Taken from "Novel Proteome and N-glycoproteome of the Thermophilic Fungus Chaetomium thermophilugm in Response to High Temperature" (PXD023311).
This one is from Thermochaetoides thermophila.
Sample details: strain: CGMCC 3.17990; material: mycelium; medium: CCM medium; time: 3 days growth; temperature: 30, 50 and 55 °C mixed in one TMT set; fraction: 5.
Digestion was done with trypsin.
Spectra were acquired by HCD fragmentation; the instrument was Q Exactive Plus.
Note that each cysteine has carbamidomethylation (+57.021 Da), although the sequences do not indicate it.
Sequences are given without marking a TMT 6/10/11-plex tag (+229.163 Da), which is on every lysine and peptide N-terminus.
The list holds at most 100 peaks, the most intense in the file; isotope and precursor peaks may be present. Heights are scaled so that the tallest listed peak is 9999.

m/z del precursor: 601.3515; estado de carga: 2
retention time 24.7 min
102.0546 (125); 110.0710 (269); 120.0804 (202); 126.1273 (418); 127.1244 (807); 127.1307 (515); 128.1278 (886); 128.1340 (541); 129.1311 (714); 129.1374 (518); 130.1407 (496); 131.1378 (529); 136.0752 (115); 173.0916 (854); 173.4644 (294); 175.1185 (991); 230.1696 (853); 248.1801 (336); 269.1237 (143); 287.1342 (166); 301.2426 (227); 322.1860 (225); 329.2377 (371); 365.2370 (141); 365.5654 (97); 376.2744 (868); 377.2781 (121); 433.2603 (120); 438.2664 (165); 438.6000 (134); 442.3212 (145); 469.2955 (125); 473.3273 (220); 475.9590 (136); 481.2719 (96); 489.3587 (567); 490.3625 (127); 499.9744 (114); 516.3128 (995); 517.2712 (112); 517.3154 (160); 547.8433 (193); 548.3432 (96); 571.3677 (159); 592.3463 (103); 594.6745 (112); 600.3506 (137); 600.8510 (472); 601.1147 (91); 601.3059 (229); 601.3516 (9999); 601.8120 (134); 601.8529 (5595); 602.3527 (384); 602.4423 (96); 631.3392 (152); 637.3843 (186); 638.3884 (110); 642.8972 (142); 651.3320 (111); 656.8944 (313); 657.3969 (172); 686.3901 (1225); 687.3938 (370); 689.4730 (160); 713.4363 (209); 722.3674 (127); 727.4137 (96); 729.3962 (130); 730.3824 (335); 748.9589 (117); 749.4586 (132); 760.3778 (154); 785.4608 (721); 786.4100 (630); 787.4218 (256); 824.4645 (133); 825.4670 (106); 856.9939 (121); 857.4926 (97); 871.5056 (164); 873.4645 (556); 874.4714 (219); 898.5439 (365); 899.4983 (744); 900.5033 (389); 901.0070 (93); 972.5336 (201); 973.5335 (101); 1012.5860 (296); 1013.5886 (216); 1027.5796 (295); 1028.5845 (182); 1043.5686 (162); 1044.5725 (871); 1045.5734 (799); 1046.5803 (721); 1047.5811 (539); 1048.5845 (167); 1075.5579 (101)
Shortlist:
- VLQ[Deamidated]DVIER (99%)
Mods: deamidation on Q3
Elemental formula: C50[13C]4H93N12[15N]O17
Calculated mass: 1200.6917 Da
Protein match: Prohibitin-like protein (CTHT_0006590, G0RYG3)
Location: 189-196
Measured neutral mass: 1200.688 Da
Assignments: 601.3516 (parent^2), 601.8529 (parent^2+i), 686.3901 (b4), 516.3128 (y4), 175.1185 (y1), 128.1278 (reporter ion), 230.1696 (tag ion), 127.1244 (reporter ion), 785.4608 (b5), 129.1311 (reporter ion), 873.4645 (y7), 128.1340 (reporter ion), 131.1378 (reporter ion), 129.1374 (reporter ion), 127.1307 (reporter ion), 130.1407 (reporter ion), 126.1273 (reporter ion), 602.3527 (parent^2+2i), 329.2377 (b1), 687.3938 (b4+i), 898.5439 (b6), 1027.5796 (b7), 301.2426 (a1), 874.4714 (y7+i), 1028.5845 (b7+i), 287.1342 (y2-NH3), 517.3154 (y4+i), 571.3677 (b3), 760.3778 (y6), 631.3392 (y5), 442.3212 (b2), 102.0546 (immonium E), 592.3463 (parent-H2O^2)